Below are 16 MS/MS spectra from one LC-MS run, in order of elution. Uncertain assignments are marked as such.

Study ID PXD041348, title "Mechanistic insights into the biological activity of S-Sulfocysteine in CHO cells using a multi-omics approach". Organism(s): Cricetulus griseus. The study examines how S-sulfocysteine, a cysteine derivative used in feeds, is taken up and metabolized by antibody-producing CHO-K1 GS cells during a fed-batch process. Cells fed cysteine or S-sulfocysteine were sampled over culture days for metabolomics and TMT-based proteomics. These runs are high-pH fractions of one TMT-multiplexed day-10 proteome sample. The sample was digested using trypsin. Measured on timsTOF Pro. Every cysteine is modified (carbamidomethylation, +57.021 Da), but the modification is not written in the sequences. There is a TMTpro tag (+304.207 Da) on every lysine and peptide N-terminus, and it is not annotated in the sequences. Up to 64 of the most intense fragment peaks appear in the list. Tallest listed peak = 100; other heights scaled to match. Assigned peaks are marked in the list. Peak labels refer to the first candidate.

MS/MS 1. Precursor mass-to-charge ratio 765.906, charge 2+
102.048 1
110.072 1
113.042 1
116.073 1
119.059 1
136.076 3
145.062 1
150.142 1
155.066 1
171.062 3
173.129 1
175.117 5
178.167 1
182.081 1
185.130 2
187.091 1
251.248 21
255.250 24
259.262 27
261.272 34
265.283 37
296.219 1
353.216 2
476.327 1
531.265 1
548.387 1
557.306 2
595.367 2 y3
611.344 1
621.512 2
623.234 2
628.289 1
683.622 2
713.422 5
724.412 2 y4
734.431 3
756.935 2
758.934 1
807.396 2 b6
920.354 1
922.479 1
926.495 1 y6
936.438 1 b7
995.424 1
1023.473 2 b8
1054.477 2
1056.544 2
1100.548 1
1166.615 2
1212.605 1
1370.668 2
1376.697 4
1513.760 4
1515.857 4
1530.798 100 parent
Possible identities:
#1 GAGDAMESGK | low

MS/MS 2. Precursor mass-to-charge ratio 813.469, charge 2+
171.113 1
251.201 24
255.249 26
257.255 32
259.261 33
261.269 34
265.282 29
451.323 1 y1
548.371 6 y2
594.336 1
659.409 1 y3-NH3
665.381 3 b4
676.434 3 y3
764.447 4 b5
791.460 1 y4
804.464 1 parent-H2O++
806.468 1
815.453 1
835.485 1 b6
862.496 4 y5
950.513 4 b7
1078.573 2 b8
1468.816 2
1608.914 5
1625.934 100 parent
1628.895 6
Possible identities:
#1 TSTAVADQPK | high
Modifications: only the fixed ones; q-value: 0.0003; Cleavage: one end was not made by the enzyme

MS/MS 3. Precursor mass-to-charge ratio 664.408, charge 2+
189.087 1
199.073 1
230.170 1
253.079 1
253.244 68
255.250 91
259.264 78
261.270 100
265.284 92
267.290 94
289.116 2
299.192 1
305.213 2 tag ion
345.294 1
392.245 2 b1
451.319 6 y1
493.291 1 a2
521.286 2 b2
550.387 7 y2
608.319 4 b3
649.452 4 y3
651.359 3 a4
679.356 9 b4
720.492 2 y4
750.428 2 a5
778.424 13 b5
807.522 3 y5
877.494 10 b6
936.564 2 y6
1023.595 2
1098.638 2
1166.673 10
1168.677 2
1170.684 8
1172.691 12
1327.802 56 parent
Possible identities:
#1 SESAVVK | high
Modifications: only the fixed ones; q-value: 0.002; Cleavage: one end was not made by the enzyme

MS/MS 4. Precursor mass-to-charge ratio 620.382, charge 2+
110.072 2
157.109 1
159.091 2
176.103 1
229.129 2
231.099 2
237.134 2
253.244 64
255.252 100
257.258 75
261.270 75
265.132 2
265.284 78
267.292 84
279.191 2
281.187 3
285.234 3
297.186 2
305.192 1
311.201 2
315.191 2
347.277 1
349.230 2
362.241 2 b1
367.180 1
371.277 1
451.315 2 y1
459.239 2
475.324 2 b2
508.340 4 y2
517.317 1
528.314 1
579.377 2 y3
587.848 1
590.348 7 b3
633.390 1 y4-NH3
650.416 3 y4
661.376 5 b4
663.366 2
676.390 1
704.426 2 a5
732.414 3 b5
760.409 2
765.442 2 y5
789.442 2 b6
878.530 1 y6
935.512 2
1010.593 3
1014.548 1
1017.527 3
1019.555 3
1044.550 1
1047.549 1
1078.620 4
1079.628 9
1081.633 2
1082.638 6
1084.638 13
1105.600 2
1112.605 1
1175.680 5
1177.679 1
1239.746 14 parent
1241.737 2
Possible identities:
#1 GLDAAGK | high
Modifications: only the fixed ones; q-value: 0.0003; Cleavage: one end was not made by the enzyme

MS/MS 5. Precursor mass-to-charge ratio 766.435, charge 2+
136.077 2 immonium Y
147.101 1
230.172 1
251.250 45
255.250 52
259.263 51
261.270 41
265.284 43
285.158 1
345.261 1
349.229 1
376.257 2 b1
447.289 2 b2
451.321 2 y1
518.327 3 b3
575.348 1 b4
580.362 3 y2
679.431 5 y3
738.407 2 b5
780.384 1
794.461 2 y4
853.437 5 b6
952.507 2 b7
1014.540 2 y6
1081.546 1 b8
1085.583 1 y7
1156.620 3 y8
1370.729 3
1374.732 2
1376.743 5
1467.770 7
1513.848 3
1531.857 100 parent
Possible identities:
#1 AAAGYDVEK | high
Modifications: only the fixed ones; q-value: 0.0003; Cleavage: one end was not made by the enzyme

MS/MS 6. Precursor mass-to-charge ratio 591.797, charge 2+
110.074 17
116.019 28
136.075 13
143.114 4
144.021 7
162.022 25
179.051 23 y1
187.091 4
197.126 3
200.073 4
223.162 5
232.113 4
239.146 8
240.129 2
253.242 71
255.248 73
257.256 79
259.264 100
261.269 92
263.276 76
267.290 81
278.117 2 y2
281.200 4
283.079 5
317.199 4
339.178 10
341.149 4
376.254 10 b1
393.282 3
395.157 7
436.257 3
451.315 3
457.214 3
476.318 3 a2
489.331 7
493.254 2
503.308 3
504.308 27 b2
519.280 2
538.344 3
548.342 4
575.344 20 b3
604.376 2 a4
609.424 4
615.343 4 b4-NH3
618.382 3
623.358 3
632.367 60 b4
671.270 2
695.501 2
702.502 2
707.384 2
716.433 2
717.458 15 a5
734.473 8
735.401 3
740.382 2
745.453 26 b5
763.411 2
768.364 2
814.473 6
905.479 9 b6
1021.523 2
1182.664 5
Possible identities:
#1 AQAGLCVC | very high
Modifications: only the fixed ones; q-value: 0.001; Cleavage: one end was not made by the enzyme

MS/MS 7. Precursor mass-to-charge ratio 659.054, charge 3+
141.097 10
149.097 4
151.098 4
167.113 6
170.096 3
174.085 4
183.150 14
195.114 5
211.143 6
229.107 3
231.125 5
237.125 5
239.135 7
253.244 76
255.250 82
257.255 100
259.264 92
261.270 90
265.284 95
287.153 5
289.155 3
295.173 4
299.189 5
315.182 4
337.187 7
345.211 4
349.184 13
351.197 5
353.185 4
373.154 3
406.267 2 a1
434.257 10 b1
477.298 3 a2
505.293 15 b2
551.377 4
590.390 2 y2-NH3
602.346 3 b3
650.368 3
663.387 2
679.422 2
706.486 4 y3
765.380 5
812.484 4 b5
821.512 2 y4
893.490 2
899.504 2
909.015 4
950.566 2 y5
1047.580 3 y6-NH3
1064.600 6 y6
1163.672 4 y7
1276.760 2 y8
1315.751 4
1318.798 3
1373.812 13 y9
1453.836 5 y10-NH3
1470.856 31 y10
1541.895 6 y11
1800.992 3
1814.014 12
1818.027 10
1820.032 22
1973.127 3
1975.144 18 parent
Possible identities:
#1 EAPPLVNEDVKR | high
Modifications: only the fixed ones; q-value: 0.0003; Cleavage: one end was not made by the enzyme

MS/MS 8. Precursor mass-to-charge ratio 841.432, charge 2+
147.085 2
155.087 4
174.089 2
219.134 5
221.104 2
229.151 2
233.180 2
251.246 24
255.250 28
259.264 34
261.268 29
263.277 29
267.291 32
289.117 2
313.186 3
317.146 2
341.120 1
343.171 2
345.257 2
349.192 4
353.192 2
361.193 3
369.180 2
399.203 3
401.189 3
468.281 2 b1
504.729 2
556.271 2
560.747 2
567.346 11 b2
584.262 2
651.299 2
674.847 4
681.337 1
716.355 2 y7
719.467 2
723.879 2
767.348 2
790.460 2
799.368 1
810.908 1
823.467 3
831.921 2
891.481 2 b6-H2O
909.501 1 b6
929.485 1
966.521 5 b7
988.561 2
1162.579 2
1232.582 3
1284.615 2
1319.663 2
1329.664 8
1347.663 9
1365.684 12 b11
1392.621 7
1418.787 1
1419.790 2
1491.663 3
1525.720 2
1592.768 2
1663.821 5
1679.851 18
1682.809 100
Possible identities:
#1 YVPGTSGPSNTVQA | low

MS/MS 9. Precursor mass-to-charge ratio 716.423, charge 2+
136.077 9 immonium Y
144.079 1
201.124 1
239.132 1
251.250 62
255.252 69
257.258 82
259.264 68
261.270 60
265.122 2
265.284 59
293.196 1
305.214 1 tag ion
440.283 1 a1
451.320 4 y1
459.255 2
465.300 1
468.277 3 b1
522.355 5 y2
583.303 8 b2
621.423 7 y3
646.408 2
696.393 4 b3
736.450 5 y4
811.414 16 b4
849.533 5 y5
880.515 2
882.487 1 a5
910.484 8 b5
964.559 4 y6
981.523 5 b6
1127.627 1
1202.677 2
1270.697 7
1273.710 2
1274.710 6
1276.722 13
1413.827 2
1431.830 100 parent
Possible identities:
#1 YDIDVAK | high
Modifications: only the fixed ones; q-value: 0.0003; Cleavage: one end was not made by the enzyme

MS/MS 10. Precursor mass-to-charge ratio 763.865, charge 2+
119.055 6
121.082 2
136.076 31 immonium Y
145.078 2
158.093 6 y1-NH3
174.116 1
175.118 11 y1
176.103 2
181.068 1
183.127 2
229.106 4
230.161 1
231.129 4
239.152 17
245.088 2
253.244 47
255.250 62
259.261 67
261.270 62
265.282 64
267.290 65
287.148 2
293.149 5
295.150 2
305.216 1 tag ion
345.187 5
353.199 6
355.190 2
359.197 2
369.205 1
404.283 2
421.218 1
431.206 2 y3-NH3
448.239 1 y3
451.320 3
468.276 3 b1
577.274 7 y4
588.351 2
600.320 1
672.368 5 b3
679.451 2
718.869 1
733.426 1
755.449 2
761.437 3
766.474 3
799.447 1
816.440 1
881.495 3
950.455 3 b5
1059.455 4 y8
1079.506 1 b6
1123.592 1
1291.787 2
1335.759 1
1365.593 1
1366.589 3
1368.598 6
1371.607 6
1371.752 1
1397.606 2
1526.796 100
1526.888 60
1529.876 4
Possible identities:
#1 YGFYDECLR | moderate

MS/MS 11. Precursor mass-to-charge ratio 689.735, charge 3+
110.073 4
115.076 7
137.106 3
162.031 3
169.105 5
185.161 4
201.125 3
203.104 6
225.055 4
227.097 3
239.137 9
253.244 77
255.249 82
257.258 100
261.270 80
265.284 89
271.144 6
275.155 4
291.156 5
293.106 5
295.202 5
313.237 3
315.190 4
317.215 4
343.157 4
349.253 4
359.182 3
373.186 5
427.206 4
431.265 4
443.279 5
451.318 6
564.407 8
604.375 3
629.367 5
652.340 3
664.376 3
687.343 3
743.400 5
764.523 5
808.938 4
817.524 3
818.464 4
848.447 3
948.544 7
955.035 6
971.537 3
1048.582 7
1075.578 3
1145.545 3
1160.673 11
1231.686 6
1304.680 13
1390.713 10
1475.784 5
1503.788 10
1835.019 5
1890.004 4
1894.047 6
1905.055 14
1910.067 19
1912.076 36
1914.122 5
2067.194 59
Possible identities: unknown

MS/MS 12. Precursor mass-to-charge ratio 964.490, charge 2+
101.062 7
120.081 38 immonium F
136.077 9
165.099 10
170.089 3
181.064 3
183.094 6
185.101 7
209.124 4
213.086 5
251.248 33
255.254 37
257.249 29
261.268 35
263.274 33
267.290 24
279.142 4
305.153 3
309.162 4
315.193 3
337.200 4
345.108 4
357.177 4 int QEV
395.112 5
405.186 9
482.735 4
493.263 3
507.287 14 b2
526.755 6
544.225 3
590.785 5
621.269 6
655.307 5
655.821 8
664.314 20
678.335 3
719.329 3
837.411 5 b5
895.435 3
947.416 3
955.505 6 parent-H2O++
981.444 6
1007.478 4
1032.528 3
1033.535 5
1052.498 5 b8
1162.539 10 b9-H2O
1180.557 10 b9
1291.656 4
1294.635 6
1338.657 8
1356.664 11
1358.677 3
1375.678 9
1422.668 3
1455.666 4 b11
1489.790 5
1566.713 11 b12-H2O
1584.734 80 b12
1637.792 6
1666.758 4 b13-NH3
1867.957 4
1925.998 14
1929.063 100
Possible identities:
#1 AMSQDGASQFQEVIL | moderate

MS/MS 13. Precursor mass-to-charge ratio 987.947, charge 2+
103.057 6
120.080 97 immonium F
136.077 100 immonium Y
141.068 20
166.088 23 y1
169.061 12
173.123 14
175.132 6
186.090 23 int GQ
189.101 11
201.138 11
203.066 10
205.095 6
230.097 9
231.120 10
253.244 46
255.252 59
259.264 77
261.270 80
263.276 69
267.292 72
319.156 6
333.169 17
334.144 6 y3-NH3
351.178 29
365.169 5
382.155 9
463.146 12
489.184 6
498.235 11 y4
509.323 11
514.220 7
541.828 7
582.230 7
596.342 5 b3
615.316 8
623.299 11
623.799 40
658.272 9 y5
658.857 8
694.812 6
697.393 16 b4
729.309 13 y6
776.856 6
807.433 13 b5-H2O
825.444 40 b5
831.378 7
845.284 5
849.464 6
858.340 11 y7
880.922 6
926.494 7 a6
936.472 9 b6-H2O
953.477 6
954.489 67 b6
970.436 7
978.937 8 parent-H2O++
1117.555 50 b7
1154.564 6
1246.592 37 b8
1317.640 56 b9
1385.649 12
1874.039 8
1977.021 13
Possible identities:
#1 FGSTQEYEACFGQF | very high
Modifications: only the fixed ones; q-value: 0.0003; Cleavage: one end was not made by the enzyme

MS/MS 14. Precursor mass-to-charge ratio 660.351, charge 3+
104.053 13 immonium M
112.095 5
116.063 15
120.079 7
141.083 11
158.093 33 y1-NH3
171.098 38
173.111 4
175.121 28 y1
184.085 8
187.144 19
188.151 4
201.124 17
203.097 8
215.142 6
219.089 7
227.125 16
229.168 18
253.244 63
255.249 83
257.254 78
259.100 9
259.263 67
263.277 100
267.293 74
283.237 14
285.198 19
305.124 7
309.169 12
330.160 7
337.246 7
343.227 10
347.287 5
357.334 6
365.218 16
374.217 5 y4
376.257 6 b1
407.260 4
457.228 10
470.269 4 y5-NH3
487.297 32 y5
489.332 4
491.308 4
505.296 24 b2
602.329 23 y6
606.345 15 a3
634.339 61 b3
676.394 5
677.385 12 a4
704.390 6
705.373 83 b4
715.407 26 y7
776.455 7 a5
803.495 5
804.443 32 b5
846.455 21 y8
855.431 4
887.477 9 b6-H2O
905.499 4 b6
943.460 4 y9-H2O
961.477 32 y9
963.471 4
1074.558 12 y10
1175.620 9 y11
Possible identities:
#1 AEEAVTLDMLDLGAAR | very high
Modifications: only the fixed ones; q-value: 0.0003; Cleavage: one end was not made by the enzyme

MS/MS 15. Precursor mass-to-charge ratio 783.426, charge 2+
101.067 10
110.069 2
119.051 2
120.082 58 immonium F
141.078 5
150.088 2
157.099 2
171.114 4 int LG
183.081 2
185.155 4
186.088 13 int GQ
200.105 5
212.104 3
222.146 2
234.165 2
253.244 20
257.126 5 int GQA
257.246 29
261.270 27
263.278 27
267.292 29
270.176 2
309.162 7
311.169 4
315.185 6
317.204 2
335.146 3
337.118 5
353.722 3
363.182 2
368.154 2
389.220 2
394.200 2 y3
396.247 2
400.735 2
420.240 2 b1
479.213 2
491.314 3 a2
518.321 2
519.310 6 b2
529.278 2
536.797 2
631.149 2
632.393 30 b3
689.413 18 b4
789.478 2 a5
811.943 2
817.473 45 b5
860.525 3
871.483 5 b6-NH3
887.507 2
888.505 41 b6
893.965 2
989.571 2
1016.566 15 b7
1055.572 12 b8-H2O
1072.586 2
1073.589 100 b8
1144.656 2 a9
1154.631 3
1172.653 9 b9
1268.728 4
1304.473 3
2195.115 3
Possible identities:
#1 DVLGQAQGVLFD | very high
Modifications: only the fixed ones; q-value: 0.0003; Cleavage: one end was not made by the enzyme

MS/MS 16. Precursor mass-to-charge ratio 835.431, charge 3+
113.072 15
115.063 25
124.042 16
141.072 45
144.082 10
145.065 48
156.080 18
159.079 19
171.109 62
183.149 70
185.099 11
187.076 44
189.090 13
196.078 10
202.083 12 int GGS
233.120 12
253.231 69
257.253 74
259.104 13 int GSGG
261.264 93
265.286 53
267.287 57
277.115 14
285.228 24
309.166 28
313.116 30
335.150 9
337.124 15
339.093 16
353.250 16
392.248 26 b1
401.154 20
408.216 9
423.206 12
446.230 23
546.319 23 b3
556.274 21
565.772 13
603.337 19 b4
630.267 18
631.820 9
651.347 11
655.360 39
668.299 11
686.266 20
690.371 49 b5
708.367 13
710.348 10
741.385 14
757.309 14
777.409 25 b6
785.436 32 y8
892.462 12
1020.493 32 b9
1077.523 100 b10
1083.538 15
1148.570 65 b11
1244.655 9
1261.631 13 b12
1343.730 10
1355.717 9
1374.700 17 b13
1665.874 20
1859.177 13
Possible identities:
#1 SPGGSSGGEGALIGSGGSPLGLGTDI | high
Modifications: only the fixed ones; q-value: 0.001; Cleavage: one end was not made by the enzyme